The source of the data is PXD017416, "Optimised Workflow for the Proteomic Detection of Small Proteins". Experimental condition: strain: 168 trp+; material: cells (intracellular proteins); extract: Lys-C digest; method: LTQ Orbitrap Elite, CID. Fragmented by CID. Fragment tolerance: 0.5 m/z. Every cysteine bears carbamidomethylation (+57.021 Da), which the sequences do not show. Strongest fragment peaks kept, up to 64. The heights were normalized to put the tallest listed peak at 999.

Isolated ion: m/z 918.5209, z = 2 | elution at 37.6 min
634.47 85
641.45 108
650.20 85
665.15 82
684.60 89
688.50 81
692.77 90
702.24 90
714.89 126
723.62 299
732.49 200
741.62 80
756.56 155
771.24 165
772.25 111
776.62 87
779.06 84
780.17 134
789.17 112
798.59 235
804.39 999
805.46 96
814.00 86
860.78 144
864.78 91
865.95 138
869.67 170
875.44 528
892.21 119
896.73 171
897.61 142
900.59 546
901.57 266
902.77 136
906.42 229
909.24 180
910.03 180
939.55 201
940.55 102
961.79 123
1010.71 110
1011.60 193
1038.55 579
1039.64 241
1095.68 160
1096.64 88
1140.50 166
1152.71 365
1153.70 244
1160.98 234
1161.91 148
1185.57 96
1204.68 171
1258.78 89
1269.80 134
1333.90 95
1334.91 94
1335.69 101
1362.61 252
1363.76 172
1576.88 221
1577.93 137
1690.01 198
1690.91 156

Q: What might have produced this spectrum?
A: LFSRGNTYVGGPITLIK (99%)

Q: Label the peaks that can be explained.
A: y6 684.60 | y7 741.62 | y8 798.59 | y9 897.61 | b8 939.55 | b9 1038.55 | b10 1095.68 | b11 1152.71 | b15 1576.88 | b16 1690.01 | y12-NH3 1258.78 | b8 M+1 940.55 | b9 M+1 1039.64 | b10 M+1 1096.64 | b11 M+1 1153.70 | b15 M+1 1577.93 | b16 M+1 1690.91

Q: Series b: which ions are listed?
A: b8, b9, b10, b11, b15 and b16.